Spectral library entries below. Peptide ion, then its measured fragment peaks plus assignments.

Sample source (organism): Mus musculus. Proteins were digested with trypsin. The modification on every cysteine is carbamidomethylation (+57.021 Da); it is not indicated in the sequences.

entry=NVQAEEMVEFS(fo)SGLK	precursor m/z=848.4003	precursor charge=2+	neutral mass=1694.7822
m/z,intensité,attribution
101.071,3184,imm Q
102.055,829,imm E
110.072,498,
120.081,823,imm F
127.087,856,
129.102,1812,y1-18
130.087,735,y1-17
136.076,1270,
141.102,1171,
147.113,1356,y1
155.081,589,
169.097,1458,
172.108,914,internal QA-28
175.120,859,
182.092,507,
183.076,491,internal AE-18
186.124,10000,a2
200.103,1323,internal QA
201.087,417,internal AE
214.119,3716,b2
228.134,939,internal VQ
229.119,488,internal VE
231.145,677,
241.082,623,internal EE-18
259.093,777,internal EE
309.155,656,
312.119,686,internal AEE-18
317.218,942,y3
325.150,679,b3-17
327.166,1052,
329.146,806,internal QAE
330.130,431,internal AEE
342.177,3074,b3
404.250,903,y4
413.214,1125,b4
440.176,419,
441.161,1254,
501.266,537,y5-18
519.278,1425,y5
521.317,531,
525.235,421,b5-17
572.205,509,
620.341,609,
666.346,2362,y6
671.291,425,
732.835,1293,y13-18^2
733.337,1608,y13-18^2 isotope
743.381,426,
749.380,409,
777.377,506,y7-18
795.389,3413,y7
894.457,2881,y8
946.441,628,
946.927,674,
1025.499,2211,y9
1154.542,2285,y10
1265.574,446,y11-18
1283.581,1919,y11
1284.583,2142,y11 isotope
1354.623,2881,y12
1465.655,792,y13-17
1466.647,920,y13-17 isotope
1482.686,876,y13
1483.696,964,y13 isotope
END
Posterior probability: 85%